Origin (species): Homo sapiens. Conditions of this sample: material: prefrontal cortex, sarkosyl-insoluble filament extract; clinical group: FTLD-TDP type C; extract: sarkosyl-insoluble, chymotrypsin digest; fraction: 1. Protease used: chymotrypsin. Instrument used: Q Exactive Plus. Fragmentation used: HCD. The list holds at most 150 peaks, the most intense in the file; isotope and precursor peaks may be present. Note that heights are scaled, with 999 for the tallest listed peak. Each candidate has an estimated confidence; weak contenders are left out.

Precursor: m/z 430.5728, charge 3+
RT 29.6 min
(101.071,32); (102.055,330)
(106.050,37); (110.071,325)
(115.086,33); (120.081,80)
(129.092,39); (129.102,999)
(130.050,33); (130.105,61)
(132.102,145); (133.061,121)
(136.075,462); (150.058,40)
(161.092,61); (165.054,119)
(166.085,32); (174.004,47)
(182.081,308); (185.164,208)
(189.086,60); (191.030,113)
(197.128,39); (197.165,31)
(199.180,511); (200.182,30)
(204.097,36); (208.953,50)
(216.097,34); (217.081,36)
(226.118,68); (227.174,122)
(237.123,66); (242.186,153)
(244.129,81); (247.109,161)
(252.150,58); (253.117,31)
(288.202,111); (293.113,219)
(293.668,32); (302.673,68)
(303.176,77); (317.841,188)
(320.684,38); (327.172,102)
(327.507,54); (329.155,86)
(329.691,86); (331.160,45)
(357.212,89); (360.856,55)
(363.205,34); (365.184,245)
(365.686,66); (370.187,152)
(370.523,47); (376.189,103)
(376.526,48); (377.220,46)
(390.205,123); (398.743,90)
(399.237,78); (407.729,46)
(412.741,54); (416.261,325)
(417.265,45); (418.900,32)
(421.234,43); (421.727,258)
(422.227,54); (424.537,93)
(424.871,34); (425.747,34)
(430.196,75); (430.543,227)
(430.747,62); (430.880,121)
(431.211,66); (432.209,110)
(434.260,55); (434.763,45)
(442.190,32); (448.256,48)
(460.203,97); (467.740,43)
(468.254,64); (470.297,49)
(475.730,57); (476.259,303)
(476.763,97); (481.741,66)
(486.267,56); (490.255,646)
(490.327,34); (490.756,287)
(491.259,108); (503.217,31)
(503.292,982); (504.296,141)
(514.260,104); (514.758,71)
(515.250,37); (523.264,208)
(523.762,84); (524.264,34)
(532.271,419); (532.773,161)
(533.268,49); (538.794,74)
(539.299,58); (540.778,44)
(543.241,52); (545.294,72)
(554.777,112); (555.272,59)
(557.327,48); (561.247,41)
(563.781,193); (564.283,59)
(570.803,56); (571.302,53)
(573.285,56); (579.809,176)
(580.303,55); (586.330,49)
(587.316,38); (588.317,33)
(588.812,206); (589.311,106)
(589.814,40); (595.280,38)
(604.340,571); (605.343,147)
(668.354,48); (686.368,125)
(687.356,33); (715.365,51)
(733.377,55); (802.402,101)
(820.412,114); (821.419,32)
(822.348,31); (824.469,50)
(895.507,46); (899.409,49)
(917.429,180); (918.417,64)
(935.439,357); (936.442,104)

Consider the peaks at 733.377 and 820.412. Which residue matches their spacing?
The two peaks differ by 87.035; this matches serine (S), residue mass 87.032.

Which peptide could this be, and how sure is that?
LLKDSETSQRL
Confidence: firm, 99%
Next best: nothing close

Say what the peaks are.
101.071 -> Imm-Q; 102.055 -> Imm-E; 132.102 -> y1; 199.180 -> a2; 200.182 -> a2 iso1; 227.174 -> b2; 252.150 -> y4++; 288.202 -> y2; 293.668 -> y5-H2O++; 302.673 -> y5++; 331.160 -> KDS internal; 357.212 -> LKD internal; 399.237 -> y3-NH3; 416.261 -> y3; 417.265 -> y3 iso1; 460.203 -> KDSE internal; 470.297 -> b4; 486.267 -> y4-NH3; 503.292 -> y4; 504.296 -> y4 iso1; 523.264 -> y9-H2O++; 523.762 -> y9-H2O++ iso1; 524.264 -> y9-H2O++ iso2; 532.271 -> y9++; 532.773 -> y9++ iso1; 557.327 -> b5; 570.803 -> b10-H2O++; 571.302 -> b10-H2O++ iso1; 579.809 -> b10++; 580.303 -> y10-NH3++; 586.330 -> y5-H2O; 587.316 -> y5-NH3; 588.812 -> y10++; 589.311 -> y10++ iso1; 589.814 -> y10++ iso2; 604.340 -> y5; 605.343 -> y5 iso1; 668.354 -> b6-H2O; 686.368 -> b6; 715.365 -> y6-H2O; 733.377 -> y6; 802.402 -> y7-H2O; 820.412 -> y7; 821.419 -> y7 iso1; 917.429 -> y8-H2O; 918.417 -> y8-NH3; 935.439 -> y8; 936.442 -> y8 iso1